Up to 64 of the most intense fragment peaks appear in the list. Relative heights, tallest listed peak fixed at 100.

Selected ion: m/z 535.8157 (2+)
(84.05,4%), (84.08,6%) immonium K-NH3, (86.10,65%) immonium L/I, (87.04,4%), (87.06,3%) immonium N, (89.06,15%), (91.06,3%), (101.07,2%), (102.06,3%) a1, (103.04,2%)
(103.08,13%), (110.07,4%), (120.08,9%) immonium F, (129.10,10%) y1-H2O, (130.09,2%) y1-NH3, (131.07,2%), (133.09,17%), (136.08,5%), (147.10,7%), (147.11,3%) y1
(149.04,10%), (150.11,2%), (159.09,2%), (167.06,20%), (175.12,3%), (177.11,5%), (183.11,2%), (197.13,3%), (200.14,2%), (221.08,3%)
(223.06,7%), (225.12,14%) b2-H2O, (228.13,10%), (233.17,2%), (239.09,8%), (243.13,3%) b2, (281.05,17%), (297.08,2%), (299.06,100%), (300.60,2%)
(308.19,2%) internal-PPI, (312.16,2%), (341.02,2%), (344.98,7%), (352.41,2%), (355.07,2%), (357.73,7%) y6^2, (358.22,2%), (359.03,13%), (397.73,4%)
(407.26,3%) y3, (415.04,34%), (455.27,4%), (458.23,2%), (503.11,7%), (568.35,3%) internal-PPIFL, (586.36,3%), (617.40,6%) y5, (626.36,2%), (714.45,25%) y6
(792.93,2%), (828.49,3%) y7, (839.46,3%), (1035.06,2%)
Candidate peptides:
1. (ac)-SLNPPIFLK [secure]
Mods: acetylation on the N-terminus
Formula: C52H83N11O13
Calculated monoisotopic mass: 1069.6172 Da
Error: -0.3 ppm
Backbone bonds with an ion: 5 of 8
Protein: tRNA-uridine aminocarboxypropyltransferase 1 (DTWD1, Q8N5C7)
Protein positions: 2-10
Observed mass: 1069.617 Da
Order taken from the database: S1-L2, P5-I6, F7-L8

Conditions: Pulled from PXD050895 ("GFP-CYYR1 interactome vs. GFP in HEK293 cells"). Source species: Homo sapiens. Recorded for this sample: strain: HEK293; material: cell lysate; extract: GFP-Trap affinity pull-down. Digest: trypsin. Tandem mass spectra were obtained on Q Exactive HF-X by means of HCD fragmentation.